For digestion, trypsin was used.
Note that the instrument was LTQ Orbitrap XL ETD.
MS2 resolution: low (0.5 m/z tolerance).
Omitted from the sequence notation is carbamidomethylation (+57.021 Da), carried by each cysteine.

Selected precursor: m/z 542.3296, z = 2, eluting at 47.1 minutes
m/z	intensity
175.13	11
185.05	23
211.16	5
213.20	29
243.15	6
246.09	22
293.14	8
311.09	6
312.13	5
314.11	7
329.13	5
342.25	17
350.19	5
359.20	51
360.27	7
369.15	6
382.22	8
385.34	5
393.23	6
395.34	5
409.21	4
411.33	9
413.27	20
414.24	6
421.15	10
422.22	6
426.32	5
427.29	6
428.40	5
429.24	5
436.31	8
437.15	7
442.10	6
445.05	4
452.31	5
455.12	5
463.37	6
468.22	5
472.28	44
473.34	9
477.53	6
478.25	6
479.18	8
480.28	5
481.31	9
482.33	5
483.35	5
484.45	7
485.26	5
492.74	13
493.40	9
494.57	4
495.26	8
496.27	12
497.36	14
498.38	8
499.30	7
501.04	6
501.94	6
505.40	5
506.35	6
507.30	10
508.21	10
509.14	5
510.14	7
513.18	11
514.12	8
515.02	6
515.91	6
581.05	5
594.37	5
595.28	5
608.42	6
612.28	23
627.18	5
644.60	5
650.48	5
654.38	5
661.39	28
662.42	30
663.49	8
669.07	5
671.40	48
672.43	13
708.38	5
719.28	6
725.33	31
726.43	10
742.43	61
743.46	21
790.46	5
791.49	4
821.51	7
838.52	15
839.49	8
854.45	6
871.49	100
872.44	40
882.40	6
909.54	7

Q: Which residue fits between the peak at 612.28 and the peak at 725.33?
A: The difference is 113.05, which corresponds to leucine or isoleucine (L/I), residue mass 113.08.

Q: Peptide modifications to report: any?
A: No, there is none to report.

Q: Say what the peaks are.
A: 175.13 (y1), 185.05 (a2), 213.20 (b2), 246.09 (y2), 314.11 (a3), 342.25 (b3), 359.20 (y3), 360.27 (y3 13C), 413.27 (b4), 414.24 (b4 13C), 472.28 (y4), 473.34 (y4 13C), 492.74 (y9^2+), 594.37 (b6-H2O), 612.28 (b6), 654.38 (y6-NH3), 671.40 (y6), 672.43 (y6 13C), 708.38 (b7-NH3), 725.33 (b7), 726.43 (b7 13C), 742.43 (y7), 743.46 (y7 13C), 821.51 (b8-NH3), 838.52 (b8), 839.49 (b8 13C), 854.45 (y8-NH3), 871.49 (y8), 872.44 (y8 13C), 909.54 (b9)

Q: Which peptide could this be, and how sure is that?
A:
#1 VLEAQALIAR | 0.99